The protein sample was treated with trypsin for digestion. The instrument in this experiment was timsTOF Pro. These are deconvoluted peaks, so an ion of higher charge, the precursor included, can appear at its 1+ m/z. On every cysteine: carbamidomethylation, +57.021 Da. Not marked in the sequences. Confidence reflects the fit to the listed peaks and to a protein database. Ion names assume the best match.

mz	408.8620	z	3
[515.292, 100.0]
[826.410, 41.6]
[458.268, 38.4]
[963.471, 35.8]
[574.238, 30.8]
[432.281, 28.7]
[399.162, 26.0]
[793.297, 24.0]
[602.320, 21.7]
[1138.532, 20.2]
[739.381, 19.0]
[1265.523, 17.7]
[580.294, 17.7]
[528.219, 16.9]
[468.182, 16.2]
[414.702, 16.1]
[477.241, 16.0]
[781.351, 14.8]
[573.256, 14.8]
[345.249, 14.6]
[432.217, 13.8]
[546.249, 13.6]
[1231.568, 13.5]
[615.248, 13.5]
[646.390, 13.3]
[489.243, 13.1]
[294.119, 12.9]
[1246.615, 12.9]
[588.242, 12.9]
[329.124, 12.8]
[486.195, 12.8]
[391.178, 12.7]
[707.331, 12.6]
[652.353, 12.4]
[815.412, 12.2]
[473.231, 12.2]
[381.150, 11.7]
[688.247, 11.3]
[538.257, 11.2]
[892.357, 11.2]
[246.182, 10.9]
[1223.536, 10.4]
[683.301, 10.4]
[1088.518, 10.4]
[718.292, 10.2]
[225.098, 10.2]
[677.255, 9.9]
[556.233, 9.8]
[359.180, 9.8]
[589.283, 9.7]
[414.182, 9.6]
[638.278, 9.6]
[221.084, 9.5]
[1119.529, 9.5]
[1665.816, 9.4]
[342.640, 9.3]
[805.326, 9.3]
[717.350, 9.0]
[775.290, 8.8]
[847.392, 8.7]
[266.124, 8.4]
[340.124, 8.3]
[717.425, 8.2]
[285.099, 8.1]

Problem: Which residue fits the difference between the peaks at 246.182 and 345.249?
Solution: Observed difference: 99.067. Matching residue: valine (V). Residue mass: 99.068.

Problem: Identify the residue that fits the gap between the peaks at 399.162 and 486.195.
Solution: A gap of 87.033 fits serine (S), residue mass 87.032.

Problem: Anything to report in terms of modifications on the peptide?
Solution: No, there is none to report.

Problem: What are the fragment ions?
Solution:
246.182 y2
345.249 y3
432.281 y4
739.381 y6
826.410 y7
963.471 y8
399.162 b4
486.195 b5
793.297 b7
473.231 y8-H2O^2
1119.529 y10-H2O
381.150 b4-H2O
468.182 b5-H2O
615.248 b6-H2O
775.290 b7-H2O

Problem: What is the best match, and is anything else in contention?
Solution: SSSHSFCSVVK
Assignment confidence: 0.99
Not ruled out: none close